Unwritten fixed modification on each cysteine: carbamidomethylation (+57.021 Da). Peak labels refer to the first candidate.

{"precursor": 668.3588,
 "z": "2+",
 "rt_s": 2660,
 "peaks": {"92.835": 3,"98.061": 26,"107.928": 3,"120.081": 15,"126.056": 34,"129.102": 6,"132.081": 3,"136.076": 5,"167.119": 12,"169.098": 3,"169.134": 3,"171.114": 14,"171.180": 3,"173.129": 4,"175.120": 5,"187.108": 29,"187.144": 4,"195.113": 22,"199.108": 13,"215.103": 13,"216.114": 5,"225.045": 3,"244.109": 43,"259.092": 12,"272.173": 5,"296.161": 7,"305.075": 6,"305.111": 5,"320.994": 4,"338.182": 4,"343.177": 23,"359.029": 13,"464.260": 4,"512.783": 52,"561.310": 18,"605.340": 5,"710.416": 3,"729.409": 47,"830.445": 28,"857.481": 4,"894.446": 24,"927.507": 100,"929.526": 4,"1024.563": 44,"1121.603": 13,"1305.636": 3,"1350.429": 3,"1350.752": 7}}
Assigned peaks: 175.120 y1 +R, 272.173 y2 +P, 729.409 y6, 830.445 y7 +T, 927.507 y8 +P, 464.260 y8++, 1024.563 y9 +P, 512.783 y9++, 1121.603 y10 +P, 561.310 y10++, 215.103 b2 +DV, 187.108 a2, 167.119 int(PP-CO), 171.114 int(PT-CO), 195.113 int(PP), 199.108 int(PT), 296.161 int(PPT), 120.081 immonium F
Top hit: DVPPPTPVNFPR
Assignment confidence: 99%
Calculated mass: 1334.6983 Da; Precursor error: +3.6 ppm; Backbone bonds with an ion: 7 of 11; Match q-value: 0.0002; Order not fixed by the main ion series: D1-V2, P7-F10

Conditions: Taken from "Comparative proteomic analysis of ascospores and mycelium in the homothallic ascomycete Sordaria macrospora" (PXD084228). Species sampled: Sordaria macrospora. Mycelium (liquid SWG, 4 days) or ascospores (solid SWG, 9-12 days) ground in liquid nitrogen, lysed; 12% SDS-PAGE lanes cut into 6 slices, in-gel digestion, C18 STAGE tips; nanoLC C18 on Q Exactive HF, data-dependent top-10 HCD. Experimental condition: genotype: wild type; medium: SWG medium. The protease here was trypsin. Run on Q Exactive HF, fragmented with HCD.